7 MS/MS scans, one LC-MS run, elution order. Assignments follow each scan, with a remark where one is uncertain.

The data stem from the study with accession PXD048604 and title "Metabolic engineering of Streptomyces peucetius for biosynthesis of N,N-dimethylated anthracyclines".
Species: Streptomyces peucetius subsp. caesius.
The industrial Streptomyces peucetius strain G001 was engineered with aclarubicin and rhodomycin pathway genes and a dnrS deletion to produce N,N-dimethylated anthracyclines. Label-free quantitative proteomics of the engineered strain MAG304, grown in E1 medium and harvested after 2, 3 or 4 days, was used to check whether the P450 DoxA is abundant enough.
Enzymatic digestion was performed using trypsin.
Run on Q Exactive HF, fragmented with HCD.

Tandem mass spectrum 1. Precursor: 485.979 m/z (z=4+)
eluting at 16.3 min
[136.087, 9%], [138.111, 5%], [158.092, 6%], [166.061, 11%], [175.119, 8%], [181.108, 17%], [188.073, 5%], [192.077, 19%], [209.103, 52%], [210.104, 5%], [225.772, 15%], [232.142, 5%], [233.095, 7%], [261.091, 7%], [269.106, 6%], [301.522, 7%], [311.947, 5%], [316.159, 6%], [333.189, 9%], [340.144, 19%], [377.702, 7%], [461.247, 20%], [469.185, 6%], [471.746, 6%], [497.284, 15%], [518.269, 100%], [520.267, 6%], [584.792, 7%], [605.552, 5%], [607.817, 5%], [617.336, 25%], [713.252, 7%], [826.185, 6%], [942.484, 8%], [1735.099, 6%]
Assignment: AHMEEDTGKSTHVGGATGR - 99%
Fragment ions: 518.27 [y6]; 209.10 [b2]; 617.34 [y7]; 461.25 [y5]; 340.14 [b3]; 181.11 [a2]; 333.19 [y3]; 942.48 [y10]; 175.12 [y1]; 261.09 [ME internal]; 233.10 [ME-CO internal]; 377.70 [y8++]; 713.25 [b6]; 158.09 [y1-NH3]; 471.75 [y10++]; 469.19 [b4]; 316.16 [y3-NH3]; 269.11 [HM internal]; 232.14 [y2]

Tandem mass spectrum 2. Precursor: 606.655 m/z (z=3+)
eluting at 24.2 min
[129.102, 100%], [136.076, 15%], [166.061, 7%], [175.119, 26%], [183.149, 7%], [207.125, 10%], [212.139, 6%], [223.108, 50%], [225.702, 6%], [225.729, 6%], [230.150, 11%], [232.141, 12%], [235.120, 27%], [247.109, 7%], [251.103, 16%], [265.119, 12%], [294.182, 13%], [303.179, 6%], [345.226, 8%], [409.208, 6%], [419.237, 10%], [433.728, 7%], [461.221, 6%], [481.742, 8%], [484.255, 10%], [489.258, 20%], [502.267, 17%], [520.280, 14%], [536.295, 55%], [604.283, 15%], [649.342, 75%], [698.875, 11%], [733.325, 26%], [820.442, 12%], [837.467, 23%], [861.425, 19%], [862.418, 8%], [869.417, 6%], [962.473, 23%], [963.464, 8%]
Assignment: none found

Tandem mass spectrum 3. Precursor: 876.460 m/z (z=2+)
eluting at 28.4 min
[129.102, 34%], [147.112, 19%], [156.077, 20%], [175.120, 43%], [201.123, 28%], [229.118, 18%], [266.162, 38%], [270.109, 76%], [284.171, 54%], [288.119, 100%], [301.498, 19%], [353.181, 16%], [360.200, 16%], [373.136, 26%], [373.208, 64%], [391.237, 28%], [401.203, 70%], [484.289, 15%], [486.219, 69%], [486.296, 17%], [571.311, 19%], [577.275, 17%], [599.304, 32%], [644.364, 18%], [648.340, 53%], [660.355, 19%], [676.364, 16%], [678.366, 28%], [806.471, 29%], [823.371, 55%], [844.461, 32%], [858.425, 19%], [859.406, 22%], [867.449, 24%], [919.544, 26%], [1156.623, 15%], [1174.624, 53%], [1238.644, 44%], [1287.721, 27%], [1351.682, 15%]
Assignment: ATDILGM(ox)DIKGHTVHK - 99%
Fragment ions: 288.12 [b3]; 270.11 [b3-H2O]; 401.20 [b4]; 373.21 [a4]; 284.17 [y2]; 1238.64 [y11]; 266.16 [y2-H2O]; 129.10 [y1-H2O]; 844.46 [precursor-CH4SO++]; 806.47 [y7]; 201.12 [TV internal]; 678.37 [y6]; 1287.72 [y12-CH4SO]; 919.54 [y8]; 867.45 [precursor-H2O++]; 147.11 [y1]; 660.36 [y6-H2O]; 571.31 [b6]; 229.12 [DI internal]; 644.36 [y12-CH4SO++]; 676.36 [y12++]; 1351.68 [b13-H2O]; 484.29 [y4]

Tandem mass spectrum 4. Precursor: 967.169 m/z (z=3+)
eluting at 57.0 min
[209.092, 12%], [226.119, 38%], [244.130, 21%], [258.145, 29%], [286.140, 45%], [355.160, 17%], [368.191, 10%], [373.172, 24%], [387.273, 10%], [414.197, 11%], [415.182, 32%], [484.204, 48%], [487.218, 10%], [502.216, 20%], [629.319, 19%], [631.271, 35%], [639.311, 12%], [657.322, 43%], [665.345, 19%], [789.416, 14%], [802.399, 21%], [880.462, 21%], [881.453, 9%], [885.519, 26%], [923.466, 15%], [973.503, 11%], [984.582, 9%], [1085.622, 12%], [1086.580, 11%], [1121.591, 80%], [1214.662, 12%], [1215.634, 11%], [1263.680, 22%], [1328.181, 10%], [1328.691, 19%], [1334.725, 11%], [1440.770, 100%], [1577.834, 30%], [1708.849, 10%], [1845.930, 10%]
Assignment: no peptide assigned

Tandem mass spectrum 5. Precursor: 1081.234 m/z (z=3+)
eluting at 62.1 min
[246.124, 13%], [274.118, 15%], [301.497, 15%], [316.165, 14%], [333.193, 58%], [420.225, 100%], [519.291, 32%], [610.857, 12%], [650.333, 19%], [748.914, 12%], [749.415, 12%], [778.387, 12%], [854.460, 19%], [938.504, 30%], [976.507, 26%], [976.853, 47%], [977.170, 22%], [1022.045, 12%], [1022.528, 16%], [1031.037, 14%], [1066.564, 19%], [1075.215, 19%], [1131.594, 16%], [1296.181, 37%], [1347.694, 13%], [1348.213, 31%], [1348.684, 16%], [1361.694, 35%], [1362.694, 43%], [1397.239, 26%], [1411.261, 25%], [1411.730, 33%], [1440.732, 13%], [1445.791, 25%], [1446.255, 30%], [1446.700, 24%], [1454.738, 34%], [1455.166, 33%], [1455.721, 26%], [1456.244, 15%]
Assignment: no reliable match

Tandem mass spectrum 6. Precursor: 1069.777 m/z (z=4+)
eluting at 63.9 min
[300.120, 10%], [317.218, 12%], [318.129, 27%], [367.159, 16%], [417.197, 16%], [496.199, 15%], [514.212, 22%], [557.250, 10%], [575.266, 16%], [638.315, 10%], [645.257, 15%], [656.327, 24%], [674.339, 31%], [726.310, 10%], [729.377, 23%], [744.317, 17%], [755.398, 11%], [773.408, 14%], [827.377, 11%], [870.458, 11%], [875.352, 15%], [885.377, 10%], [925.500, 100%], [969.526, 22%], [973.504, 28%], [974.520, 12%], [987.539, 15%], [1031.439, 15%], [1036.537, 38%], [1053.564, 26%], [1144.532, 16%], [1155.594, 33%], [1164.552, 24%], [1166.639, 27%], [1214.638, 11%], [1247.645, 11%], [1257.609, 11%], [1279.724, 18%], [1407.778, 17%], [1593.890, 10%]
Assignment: no confident match

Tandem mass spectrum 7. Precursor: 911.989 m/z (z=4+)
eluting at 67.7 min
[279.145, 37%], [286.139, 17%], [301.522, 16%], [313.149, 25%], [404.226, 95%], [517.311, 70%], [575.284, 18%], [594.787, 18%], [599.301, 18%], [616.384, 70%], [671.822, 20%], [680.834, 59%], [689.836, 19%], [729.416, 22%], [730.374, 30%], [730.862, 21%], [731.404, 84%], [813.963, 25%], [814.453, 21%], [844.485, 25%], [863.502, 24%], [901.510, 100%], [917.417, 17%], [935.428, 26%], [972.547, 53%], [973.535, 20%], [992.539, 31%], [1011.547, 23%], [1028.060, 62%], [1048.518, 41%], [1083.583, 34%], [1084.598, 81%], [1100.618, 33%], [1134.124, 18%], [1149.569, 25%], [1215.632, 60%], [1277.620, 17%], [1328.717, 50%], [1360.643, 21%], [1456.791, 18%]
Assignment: KAMLGDM(ox)ATLTGATVIAEEVGLKLDQAGLDVLGTAR - 60%; KAM(ox)LGDMATLTGATVIAEEVGLKLDQAGLDVLGTAR - 35%
Same sequence; the site is what is uncertain.
Fragment ions under the best match: 901.51 [y9]; 404.23 [y4]; 731.40 [y7]; 1084.60 [y21++]; 616.38 [y6]; 517.31 [y5]; 1028.06 [y20++]; 1215.63 [y12]; 680.83 [b14-H2O++]; 972.55 [y10]; 1328.72 [y13]; 1048.52 [b10]; 1083.58 [y11-NH3]; 1100.62 [y11]; 992.54 [y19++]; 730.37 [b15-H2O++]; 935.43 [b9]; 813.96 [y16++]; 844.49 [y8]; 1149.57 [b11]; 863.50 [y17++]; 1360.64 [b14-H2O]; 730.86 [b15-NH3++]; 689.84 [b14++]; 1456.79 [y14]; 1134.12 [y22++]; 575.28 [b11++]; 594.79 [b12-H2O++]; 917.42 [b9-H2O]; 1277.62 [b13]; 286.14 [LGD internal]